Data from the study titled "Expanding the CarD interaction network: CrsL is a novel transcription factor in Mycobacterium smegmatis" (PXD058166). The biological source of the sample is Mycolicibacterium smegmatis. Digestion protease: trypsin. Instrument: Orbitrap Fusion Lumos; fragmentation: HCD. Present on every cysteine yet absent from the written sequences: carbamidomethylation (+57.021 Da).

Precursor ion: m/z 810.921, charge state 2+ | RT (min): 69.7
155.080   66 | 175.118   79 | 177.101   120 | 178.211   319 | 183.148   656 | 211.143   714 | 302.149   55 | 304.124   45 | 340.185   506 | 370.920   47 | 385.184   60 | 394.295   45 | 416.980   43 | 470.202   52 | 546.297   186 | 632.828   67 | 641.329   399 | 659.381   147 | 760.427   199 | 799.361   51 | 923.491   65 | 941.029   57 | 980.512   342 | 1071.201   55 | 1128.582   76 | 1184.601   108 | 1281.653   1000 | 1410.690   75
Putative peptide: PLEPGFGYTLGNSLR [99%]
PTMs: none
Share of listed intensity explained: 82%
Backbone bonds with an ion: 9 of 14
Organism: Mycolicibacterium smegmatis
Precursor neutral mass: 1619.827 Da
Peak identities:
155.080	internal PG
175.118	y1
183.148	a2
211.143	b2
302.149	internal PGF
340.185	b3
546.297	y5
641.329	b6
659.381	y6
760.427	y7
923.491	y8
980.512	y9
1184.601	y11
1281.653	y12
1410.690	y13